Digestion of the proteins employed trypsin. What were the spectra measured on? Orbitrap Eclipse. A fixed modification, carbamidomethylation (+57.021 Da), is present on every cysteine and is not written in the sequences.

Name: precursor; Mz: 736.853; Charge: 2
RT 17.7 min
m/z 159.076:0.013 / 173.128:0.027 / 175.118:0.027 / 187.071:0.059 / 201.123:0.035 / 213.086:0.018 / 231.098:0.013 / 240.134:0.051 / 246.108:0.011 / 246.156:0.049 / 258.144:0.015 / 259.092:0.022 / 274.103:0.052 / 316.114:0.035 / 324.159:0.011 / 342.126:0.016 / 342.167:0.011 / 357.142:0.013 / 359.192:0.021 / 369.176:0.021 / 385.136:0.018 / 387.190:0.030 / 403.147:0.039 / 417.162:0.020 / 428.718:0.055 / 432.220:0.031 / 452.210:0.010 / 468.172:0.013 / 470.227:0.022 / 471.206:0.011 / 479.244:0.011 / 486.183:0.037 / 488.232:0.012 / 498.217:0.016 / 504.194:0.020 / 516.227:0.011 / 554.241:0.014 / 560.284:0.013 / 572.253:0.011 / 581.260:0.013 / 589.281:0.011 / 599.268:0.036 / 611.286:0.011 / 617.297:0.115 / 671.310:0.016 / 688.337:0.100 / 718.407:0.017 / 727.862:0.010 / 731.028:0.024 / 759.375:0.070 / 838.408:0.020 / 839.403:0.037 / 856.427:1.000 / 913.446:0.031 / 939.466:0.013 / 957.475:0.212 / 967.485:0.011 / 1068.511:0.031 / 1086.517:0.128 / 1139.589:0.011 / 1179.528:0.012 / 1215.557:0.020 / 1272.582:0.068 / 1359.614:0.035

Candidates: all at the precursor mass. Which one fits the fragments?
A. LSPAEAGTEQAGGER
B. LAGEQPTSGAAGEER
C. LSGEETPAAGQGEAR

LSGEETPAAGQGEAR, candidate C.

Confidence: 99%
Fragment assignments: 175.12: y1, 246.16: y2, 432.22: y4, 560.28: y5, 617.30: y6, 688.34: y7, 759.38: y8, 856.43: y9, 428.72: y9++, 957.48: y10, 479.24: y10++, 1086.52: y11, 1215.56: y12, 1272.58: y13, 1359.61: y14, 201.12: b2, 258.14: b3, 387.19: b4, 516.23: b5, 671.31: y7-NH3, 839.40: y9-NH3, 939.47: y10-H2O, 1068.51: y11-H2O, 240.13: b3-H2O, 369.18: b4-H2O, 498.22: b5-H2O, 599.27: b6-H2O, 173.13: a2, 359.19: a4, 488.23: a5, 159.08: int GE-CO, 187.07: int GE, 213.09: int ET-H2O, 231.10: int ET, 259.09: int EE, 274.10: int SGE, 316.11: int GEE, 403.15: int SGEE, 417.16: int GEET